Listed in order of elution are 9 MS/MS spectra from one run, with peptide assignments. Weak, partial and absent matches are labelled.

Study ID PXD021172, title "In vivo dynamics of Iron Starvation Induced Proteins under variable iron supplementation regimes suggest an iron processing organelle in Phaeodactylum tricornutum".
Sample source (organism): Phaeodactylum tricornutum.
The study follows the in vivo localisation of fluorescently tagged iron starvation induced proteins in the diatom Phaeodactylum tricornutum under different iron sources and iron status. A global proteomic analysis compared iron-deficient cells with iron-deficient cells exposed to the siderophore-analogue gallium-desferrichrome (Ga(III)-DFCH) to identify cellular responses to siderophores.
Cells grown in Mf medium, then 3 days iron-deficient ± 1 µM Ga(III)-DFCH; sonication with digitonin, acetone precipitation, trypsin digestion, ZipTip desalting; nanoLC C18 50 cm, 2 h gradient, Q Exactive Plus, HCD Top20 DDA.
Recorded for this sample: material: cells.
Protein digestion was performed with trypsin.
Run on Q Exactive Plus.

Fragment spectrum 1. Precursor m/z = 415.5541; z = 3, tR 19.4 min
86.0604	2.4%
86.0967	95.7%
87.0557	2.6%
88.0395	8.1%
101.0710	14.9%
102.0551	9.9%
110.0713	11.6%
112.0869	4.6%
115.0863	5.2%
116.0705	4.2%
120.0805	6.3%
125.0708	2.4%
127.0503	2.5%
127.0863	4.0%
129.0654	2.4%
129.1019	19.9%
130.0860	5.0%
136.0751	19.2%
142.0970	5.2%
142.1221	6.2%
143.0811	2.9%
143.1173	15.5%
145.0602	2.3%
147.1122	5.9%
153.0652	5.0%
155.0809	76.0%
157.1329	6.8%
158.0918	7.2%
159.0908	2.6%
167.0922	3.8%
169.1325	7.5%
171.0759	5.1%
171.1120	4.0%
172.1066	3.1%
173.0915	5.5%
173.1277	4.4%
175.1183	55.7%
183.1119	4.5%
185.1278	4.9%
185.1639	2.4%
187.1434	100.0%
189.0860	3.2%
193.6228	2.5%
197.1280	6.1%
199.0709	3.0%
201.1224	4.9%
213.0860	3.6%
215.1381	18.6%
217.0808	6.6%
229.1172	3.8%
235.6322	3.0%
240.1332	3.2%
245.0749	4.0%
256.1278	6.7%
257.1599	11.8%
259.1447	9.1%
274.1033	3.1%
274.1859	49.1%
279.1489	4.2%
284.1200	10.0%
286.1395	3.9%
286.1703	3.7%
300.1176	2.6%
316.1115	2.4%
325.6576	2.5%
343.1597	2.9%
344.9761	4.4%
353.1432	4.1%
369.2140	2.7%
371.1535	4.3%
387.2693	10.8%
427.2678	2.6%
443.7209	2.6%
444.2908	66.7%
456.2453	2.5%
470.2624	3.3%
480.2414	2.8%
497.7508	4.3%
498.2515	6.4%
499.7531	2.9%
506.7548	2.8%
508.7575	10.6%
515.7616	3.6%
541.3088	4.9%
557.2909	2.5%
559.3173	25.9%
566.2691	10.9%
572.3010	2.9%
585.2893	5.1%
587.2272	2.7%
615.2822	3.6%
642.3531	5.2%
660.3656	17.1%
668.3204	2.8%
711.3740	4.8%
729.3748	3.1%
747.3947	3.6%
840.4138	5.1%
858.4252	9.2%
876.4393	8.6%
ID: IDAVTADD[+57.0215]LVR [40%] / [+57.0215]-IDAVTADDLVR [20%]
Peak identities for the leading candidate: 86.0967 (imm. L/I); 88.0395 (imm. D); 112.0869 (imm. R-NH3); 158.0918 (y1-NH3); 175.1183 (y1); 201.1224 (a2); 229.1172 (b2); 257.1599 (y2-NH3); 274.1859 (y2); 286.1395 (int(DAV)); 387.2693 (y3); 541.3088 (y4-H2O); 559.3173 (y4); 668.3204 (b7-H2O)

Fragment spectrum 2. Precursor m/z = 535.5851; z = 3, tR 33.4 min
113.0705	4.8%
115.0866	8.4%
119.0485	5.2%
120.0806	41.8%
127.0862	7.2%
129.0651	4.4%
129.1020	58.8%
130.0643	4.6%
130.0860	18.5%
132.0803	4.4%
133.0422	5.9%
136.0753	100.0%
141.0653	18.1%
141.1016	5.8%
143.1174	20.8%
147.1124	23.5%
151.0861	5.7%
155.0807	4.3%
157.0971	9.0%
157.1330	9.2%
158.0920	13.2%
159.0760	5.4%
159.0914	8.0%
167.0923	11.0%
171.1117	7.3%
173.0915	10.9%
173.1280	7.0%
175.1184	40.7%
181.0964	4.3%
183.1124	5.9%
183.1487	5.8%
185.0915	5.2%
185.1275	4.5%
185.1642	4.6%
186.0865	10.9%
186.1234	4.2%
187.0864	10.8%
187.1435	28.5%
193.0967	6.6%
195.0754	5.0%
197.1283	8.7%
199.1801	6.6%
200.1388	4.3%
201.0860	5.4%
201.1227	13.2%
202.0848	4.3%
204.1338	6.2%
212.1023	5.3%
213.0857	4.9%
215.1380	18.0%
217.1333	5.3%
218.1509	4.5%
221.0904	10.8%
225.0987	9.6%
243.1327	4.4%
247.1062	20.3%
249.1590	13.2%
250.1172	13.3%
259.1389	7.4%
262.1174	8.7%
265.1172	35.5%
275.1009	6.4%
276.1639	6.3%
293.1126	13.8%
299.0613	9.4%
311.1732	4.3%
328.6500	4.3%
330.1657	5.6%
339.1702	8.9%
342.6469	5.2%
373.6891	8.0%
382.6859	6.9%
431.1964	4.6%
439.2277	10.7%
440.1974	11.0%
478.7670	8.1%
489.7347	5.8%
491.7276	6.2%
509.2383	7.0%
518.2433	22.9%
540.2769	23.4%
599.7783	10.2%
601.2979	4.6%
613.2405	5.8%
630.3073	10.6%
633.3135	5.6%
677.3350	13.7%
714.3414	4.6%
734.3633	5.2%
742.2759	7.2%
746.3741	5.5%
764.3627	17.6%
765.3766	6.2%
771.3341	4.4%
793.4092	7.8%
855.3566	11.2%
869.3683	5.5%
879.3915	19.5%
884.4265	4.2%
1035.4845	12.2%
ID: EYIYGVDSHTYTR picked at isotope +1 [99%]
PTMs: none | Monoisotopic mass: 1602.7314 Da | Organism: Phaeodactylum tricornutum
Peak identities: 136.0753 (imm. Y); 158.0920 (y1-NH3); 175.1184 (y1); 259.1389 (y2-NH3); 265.1172 (a2); 275.1009 (b2-H2O); 276.1639 (y2); 293.1126 (b2); 330.1657 (y5-H2O++); 339.1702 (y5++); 382.6859 (y6++); 431.1964 (y7-H2O++); 439.2277 (y3); 440.1974 (y7++); 489.7347 (y8++); 509.2383 (y9-H2O++); 518.2433 (y9++); 540.2769 (y4); 599.7783 (y10++); 677.3350 (y5); 764.3627 (y6); 879.3915 (y7); 1035.4845 (y9)

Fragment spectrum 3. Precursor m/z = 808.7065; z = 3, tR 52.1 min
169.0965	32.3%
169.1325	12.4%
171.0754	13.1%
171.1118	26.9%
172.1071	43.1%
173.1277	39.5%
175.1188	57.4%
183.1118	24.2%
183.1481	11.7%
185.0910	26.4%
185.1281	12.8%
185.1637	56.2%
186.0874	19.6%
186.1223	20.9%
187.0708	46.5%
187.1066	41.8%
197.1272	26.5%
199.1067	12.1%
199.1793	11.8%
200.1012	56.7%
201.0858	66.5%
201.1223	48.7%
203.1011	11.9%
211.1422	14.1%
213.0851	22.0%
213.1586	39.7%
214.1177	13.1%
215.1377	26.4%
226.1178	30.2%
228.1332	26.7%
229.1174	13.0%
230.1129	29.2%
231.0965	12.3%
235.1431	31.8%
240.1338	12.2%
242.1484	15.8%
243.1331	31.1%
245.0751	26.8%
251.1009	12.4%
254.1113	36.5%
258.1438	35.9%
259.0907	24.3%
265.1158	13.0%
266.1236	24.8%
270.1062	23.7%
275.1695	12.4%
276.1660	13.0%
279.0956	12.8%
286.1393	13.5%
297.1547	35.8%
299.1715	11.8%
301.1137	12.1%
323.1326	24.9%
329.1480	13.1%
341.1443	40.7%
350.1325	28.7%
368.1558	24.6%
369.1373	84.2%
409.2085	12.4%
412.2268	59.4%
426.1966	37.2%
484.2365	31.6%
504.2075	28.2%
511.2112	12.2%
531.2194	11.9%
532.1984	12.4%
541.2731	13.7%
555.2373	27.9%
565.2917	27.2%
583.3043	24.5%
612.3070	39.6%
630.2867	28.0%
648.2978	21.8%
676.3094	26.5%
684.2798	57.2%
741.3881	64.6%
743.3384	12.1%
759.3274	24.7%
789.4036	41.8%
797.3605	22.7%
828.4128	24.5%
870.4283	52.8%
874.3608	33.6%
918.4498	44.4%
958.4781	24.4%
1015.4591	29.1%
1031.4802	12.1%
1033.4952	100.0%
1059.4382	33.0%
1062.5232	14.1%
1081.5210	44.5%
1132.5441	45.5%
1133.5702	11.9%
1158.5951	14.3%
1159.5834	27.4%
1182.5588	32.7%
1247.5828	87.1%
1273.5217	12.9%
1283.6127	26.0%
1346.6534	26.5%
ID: QAADYVEDANVDVYESIEHQK picked at isotope +1 [99%]
PTMs: none | Monoisotopic mass: 2422.0925 Da | Organism: Phaeodactylum tricornutum
Peak identities: 172.1071 (a2); 200.1012 (b2); 254.1113 (b3-NH3); 258.1438 (y2-NH3); 275.1695 (y2); 301.1137 (int(DAN)); 350.1325 (int(ADY)); 368.1558 (b4-H2O); 369.1373 (b4-NH3); 412.2268 (y3); 531.2194 (b5-H2O); 532.1984 (b5-NH3); 541.2731 (y4); 630.2867 (b6-H2O); 648.2978 (b6); 741.3881 (y6); 759.3274 (b7-H2O); 870.4283 (y7); 874.3608 (b8-H2O); 1033.4952 (y8); 1059.4382 (b10-H2O); 1132.5441 (y9); 1247.5828 (y10); 1273.5217 (b12-H2O); 1346.6534 (y11)

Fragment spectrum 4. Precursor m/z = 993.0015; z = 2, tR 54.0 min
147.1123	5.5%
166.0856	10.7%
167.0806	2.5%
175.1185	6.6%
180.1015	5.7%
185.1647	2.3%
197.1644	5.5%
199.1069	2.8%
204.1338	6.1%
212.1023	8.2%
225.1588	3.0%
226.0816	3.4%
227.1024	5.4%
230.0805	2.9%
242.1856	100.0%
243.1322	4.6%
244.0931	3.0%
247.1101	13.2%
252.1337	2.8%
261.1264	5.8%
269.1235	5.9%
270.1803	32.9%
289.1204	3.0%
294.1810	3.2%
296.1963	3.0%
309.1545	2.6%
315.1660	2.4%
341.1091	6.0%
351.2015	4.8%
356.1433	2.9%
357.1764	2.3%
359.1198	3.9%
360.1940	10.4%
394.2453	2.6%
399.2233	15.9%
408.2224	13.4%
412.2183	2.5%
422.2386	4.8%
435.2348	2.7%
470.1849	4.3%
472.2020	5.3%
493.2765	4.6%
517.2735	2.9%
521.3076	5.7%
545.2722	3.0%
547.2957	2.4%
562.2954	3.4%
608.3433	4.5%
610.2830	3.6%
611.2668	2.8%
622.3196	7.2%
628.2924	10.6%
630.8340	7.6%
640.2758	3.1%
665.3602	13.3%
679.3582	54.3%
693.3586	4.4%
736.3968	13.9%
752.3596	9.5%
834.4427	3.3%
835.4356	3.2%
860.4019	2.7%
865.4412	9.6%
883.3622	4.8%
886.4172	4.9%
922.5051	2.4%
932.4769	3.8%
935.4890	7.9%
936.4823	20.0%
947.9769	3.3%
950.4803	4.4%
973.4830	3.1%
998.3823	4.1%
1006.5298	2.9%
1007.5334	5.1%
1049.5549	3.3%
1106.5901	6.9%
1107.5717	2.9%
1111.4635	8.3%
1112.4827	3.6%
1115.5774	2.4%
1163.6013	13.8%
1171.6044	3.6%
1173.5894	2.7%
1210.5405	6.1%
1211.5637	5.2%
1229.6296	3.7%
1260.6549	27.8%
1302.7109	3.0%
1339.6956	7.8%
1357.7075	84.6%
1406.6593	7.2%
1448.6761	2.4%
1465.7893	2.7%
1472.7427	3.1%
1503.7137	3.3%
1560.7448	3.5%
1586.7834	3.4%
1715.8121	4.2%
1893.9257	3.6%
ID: IVPNGPPVVLDNEC[+57.0215]FEGK picked at isotope +1 [90%]
PTMs: carbamidomethylation on C14 | Monoisotopic mass: 1982.9772 Da | Organism: Phaeodactylum tricornutum
Peak identities: 147.1123 (y1); 185.1647 (a2); 204.1338 (y2); 315.1660 (y3-H2O); 640.2758 (y5); 752.3596 (y13++); 883.3622 (y7); 886.4172 (y16++); 998.3823 (y8); 1111.4635 (y9); 1210.5405 (y10); 1406.6593 (y12); 1503.7137 (y13); 1560.7448 (y14)

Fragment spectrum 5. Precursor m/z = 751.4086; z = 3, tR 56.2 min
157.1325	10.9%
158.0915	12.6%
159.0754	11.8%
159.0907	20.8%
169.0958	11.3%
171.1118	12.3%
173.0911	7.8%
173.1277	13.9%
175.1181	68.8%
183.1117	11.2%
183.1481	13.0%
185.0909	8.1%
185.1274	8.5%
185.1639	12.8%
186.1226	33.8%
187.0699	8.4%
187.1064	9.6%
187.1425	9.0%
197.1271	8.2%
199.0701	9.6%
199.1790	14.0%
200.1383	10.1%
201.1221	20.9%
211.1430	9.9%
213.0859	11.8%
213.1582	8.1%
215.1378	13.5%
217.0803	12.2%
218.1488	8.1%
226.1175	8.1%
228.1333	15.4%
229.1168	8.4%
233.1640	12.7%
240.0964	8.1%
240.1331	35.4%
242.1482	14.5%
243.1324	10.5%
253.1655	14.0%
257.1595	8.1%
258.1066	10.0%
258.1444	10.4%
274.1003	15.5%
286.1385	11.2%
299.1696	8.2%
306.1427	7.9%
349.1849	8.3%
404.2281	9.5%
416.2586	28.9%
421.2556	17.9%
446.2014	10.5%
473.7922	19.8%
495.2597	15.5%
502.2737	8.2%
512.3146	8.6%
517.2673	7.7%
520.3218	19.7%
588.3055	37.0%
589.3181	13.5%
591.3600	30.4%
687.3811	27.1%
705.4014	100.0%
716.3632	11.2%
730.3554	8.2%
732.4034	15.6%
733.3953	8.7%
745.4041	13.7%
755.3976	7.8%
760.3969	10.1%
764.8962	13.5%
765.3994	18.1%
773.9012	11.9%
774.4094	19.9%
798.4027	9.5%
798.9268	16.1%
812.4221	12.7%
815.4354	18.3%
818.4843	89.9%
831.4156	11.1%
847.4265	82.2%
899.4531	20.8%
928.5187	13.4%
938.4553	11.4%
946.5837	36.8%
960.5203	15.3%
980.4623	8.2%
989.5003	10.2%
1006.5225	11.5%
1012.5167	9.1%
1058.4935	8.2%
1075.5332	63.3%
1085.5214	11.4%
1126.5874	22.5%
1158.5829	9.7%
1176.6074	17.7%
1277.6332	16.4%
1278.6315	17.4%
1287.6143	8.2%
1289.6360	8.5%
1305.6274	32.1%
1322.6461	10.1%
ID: LRELGYDLDTEKLNAVFVR picked at isotope +1 [99%]
PTMs: none | Monoisotopic mass: 2250.2008 Da | Organism: Phaeodactylum tricornutum
Peak identities: 158.0915 (y1-NH3); 171.1118 (int(LG)); 175.1181 (y1); 199.0701 (int(DT-H2O)); 200.1383 (int(LN-CO)); 201.1221 (int(DL-CO)); 215.1378 (int(EL-CO)); 217.0803 (int(DT)); 228.1333 (int(LN)); 229.1168 (int(DL)); 240.1331 (int(EK-H2O)); 243.1324 (int(EL)); 253.1655 (b2-NH3); 257.1595 (y2-NH3); 258.1444 (int(EK)); 299.1696 (int(LNA)); 404.2281 (y3-NH3); 421.2556 (y3); 473.7922 (y8++); 512.3146 (b4); 520.3218 (y4); 591.3600 (y5); 705.4014 (y6); 732.4034 (b6); 745.4041 (prec-NH3+++); 760.3969 (y13++); 764.8962 (b13-H2O++); 765.3994 (b13-NH3++); 773.9012 (b13++); 774.4094 (b13++ isotope); 818.4843 (y7); 847.4265 (b7); 946.5837 (y8); 960.5203 (b8); 989.5003 (b17++); 1075.5332 (b9); 1158.5829 (b10-H2O); 1176.6074 (b10); 1277.6332 (a11); 1278.6315 (a11 isotope); 1287.6143 (b11-H2O); 1305.6274 (b11)

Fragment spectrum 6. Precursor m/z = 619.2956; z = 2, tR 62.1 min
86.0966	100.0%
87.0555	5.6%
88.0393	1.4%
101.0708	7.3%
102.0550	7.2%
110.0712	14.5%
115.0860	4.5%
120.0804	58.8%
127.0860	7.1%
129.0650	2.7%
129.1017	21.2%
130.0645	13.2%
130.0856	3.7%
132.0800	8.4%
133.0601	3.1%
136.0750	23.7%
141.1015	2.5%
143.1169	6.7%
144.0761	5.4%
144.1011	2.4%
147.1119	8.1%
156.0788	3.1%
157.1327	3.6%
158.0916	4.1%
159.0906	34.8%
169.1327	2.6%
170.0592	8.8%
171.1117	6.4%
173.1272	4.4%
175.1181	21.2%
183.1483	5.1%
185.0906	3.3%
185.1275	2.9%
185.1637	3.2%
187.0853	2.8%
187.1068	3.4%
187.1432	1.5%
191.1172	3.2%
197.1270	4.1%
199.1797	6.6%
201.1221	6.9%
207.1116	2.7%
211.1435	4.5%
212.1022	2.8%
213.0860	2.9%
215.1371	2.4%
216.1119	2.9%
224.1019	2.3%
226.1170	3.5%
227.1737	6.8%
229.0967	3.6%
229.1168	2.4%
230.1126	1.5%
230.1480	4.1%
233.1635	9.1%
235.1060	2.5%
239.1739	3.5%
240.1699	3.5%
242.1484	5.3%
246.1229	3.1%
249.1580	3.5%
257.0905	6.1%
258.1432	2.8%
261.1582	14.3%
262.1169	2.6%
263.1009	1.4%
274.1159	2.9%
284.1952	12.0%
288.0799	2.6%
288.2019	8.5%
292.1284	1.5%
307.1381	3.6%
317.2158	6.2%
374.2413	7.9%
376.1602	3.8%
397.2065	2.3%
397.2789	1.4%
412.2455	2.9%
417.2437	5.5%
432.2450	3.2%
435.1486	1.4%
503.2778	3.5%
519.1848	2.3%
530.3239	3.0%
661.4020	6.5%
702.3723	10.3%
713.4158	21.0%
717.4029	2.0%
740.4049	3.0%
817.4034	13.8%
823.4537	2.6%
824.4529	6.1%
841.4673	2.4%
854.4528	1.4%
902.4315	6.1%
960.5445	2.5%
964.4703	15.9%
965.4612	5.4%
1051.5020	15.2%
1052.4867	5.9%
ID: WSFDD[+57.0215]IEIR [75%]
Peak identities: 86.0966 (imm. L/I); 88.0393 (imm. D); 102.0550 (imm. E); 120.0804 (imm. F); 158.0916 (y1-NH3); 159.0906 (imm. W); 175.1181 (y1); 207.1116 (int(SF-CO)); 235.1060 (int(SF)); 246.1229 (a2); 263.1009 (int(FD)); 274.1159 (b2); 288.0799 (int(DD[+57.0215])); 288.2019 (y2); 417.2437 (y3); 435.1486 (int(FDD[+57.0215])); 530.3239 (y4); 702.3723 (y5); 817.4034 (y6); 964.4703 (y7); 1051.5020 (y8)

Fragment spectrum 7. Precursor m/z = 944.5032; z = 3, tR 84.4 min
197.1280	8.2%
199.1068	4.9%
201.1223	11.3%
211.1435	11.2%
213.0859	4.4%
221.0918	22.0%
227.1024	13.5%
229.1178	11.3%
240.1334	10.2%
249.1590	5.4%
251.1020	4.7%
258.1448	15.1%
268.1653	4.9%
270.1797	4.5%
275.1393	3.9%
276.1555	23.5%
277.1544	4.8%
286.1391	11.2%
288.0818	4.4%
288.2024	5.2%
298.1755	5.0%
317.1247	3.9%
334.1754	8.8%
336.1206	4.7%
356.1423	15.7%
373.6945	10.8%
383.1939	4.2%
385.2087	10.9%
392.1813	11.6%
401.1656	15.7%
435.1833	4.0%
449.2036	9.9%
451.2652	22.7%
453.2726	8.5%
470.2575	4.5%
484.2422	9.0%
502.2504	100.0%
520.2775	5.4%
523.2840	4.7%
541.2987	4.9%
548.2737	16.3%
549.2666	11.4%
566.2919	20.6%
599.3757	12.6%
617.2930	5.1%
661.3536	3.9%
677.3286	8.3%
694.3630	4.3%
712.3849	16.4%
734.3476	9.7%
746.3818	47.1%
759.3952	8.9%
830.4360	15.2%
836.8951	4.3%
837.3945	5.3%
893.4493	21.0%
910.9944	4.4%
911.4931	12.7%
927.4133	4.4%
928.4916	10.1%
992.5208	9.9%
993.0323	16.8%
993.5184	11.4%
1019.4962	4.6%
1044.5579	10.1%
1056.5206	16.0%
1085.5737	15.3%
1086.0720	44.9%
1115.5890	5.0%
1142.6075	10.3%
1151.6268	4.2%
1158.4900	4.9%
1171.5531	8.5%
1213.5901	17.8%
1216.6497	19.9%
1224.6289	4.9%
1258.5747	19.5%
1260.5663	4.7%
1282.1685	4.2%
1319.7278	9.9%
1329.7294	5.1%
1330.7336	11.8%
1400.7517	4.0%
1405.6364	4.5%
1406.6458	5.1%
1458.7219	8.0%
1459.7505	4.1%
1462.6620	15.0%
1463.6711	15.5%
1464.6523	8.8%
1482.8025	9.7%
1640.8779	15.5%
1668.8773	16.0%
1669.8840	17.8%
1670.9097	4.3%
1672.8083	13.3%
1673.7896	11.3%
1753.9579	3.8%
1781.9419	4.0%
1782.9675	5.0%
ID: GVLDYIWYSAQNLRPLSAAPIPEEK picked at isotope +1 [85%]
PTMs: none | Monoisotopic mass: 2829.4701 Da | Organism: Phaeodactylum tricornutum
Peak identities: 240.1334 (int(AAP)); 258.1448 (y2-H2O); 270.1797 (b3); 276.1555 (y2); 298.1755 (int(PLS)); 356.1423 (int(PEE)); 385.2087 (b4); 392.1813 (int(LDY)); 484.2422 (y4-H2O); 502.2504 (y4); 520.2775 (a5); 548.2737 (b5); 661.3536 (b6); 712.3849 (y6); 910.9944 (y17++); 911.4931 (y17++ isotope); 992.5208 (y18++); 1085.5737 (y19++); 1086.0720 (y19++ isotope); 1151.6268 (y11)

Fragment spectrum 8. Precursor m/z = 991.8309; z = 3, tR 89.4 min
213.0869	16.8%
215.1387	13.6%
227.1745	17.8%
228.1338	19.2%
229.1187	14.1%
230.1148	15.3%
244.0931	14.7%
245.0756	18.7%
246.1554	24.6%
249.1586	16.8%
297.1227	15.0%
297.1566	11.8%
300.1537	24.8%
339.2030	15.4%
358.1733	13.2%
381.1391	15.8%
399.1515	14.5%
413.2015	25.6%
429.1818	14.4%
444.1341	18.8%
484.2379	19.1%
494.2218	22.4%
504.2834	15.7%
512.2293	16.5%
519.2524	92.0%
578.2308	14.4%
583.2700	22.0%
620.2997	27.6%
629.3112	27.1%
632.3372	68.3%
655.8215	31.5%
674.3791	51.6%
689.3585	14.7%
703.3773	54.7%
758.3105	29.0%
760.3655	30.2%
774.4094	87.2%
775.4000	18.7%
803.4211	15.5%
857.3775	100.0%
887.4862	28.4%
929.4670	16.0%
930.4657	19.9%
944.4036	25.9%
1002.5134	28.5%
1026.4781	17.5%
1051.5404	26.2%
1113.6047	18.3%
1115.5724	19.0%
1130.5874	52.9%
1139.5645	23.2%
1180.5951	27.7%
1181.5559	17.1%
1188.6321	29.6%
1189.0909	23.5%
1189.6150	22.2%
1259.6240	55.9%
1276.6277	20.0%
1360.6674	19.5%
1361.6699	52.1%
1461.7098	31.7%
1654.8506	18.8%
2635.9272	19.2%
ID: [+57.0215]-AANDSNQVSVLTAALTTEQDIAALTNER [35%] / AAND[+57.0215]SNQVSVLTAALTTEQDIAALTNER [5%]
Peak identities for the leading candidate: 215.1387 (int(LT)); 228.1338 (int(QV)); 229.1187 (int(DI)); 244.0931 (int(QD)); 297.1227 (b3-NH3); 300.1537 (int(DIA)); 519.2524 (y4); 632.3372 (y5); 703.3773 (y6); 758.3105 (b7); 774.4094 (y7); 857.3775 (b8); 887.4862 (y8); 944.4036 (b9); 1002.5134 (y9); 1130.5874 (y10); 1259.6240 (y11); 1360.6674 (y12); 1461.7098 (y13)

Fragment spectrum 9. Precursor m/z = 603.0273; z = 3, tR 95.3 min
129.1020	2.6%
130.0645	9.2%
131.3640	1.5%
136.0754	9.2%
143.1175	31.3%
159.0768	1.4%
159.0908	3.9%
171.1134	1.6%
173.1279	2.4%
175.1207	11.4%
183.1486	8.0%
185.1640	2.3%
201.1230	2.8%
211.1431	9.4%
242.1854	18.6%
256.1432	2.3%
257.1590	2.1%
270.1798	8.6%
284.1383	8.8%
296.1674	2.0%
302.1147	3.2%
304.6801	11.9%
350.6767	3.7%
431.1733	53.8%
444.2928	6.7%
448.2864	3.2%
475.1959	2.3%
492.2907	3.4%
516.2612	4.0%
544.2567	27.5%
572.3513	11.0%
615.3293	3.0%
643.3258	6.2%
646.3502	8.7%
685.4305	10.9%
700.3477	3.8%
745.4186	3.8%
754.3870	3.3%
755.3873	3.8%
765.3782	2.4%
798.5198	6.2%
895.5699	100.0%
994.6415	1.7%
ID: [+57.0215]-IVPWM[+15.9949]IVPLIQGVLR [75%] / [+57.0215]-IVPW[+15.9949]MIVPLIQGVLR [10%]
Organism: Phaeodactylum tricornutum
Peak identities for the leading candidate: 143.1175 (a1); 159.0908 (imm. W); 171.1134 (b1); 175.1207 (y1); 183.1486 (int(PL-CO)); 211.1431 (int(PL)); 242.1854 (a2); 256.1432 (int(PW-CO)); 270.1798 (b2); 284.1383 (int(PW)); 431.1733 (int(PWM[+15.9949])); 444.2928 (y4); 448.2864 (y8++); 544.2567 (int(PWM[+15.9949]I)); 572.3513 (y5); 643.3258 (int(PWM[+15.9949]IV)); 685.4305 (y6); 700.3477 (b5); 798.5198 (y7); 895.5699 (y8); 994.6415 (y9)